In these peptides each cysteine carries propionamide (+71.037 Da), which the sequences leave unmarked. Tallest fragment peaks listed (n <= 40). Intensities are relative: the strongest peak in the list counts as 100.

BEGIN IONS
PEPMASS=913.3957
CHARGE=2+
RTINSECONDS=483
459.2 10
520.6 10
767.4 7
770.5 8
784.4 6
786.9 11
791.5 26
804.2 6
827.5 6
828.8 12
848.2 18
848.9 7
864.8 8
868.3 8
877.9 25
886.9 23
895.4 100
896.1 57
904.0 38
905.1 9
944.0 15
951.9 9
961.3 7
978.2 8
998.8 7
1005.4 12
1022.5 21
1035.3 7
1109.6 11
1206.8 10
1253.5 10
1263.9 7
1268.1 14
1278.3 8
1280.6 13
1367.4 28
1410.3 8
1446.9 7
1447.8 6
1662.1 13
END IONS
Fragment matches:
y5	520.6
y7 +PC	791.5
y8 +G	848.2
y9 +C	1022.5
y10 +S	1109.6
y12 +GN	1280.6
y13 +S	1367.4
y16^2 +TNA	827.5
y17^2 +T	877.9
b5	459.2
b9	804.2
b10 +C	978.2
b11 +G	1035.3
y9-NH3	1005.4
b10-NH3	961.3
precursor-H2O^2	904.0
First choice: ATTNASGNSCGPCGTSQK (high, 99%)
Modified residues: only the fixed ones; Elemental formula: C69H116N24O30S2; Calculated monoisotopic mass: 1824.7731 Da; Precursor error: +2.1 ppm; Backbone bonds with an ion: 9 of 17; Precursor neutral mass: 1824.777 Da; Termini: one end was not made by the enzyme

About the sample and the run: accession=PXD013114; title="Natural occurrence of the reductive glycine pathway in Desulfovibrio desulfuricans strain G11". Sample from Desulfovibrio falkowii. Experimental condition: strain: G11 (DSM 7057); material: cells; medium: heterotrophic (acetate/H2/CO2/sulphate); time: late exponential phase. The sample was digested using trypsin. Spectra were acquired by CID fragmentation; the instrument was LTQ Orbitrap. Expect fragment mass errors of up to 0.5 m/z.